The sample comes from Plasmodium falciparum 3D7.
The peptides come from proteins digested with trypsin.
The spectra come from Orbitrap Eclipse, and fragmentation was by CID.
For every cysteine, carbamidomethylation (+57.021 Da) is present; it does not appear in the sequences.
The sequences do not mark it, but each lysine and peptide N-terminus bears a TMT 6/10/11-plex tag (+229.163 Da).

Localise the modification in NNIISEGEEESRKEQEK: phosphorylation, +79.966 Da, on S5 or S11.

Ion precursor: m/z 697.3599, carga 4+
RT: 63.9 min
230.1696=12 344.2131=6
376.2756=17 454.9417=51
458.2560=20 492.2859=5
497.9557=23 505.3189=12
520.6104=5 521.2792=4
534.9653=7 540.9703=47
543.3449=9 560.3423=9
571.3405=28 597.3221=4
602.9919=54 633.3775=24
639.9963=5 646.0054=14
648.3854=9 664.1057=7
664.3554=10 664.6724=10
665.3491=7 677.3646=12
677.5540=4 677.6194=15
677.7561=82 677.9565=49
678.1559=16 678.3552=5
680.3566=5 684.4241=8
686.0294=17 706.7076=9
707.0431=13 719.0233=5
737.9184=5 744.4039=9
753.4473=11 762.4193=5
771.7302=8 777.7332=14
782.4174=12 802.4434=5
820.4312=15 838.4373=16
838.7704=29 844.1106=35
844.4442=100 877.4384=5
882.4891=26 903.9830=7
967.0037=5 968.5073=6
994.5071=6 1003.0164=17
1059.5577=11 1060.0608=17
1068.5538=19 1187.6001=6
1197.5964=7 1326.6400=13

The residue carrying it is S5: NNIIS[Phospho]EGEEESRKEQEK. Ion(s) y7+++ at 454.9417, y9+++ at 540.9703 and y11+++ at 602.9919: match for S5, no match for S11.

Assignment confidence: very strong, 99%
Identified fragments:
602.9919,y11+++
454.9417,y7+++
540.9703,y9+++
571.3405,b3
882.4891,b6-H3PO4
633.3775,y3
497.9557,y8+++
458.2560,b2
1068.5538,b8-H3PO4
1003.0164,y13-H3PO4++
1060.0608,y14-H3PO4++ iso1
376.2756,y1
646.0054,y12+++
1326.6400,b10-H3PO4
505.3189,y2
230.1696,cleaved tag
1059.5577,y14-H3PO4++
753.4473,b5-H3PO4
560.3423,y5++
744.4039,y4-H2O
543.3449,a3
684.4241,b4
1197.5964,b9-H3PO4
903.9830,y11++
968.5073,y12++
344.2131,b1
762.4193,y4
737.9184,y8-NH3++
802.4434,y9-NH3++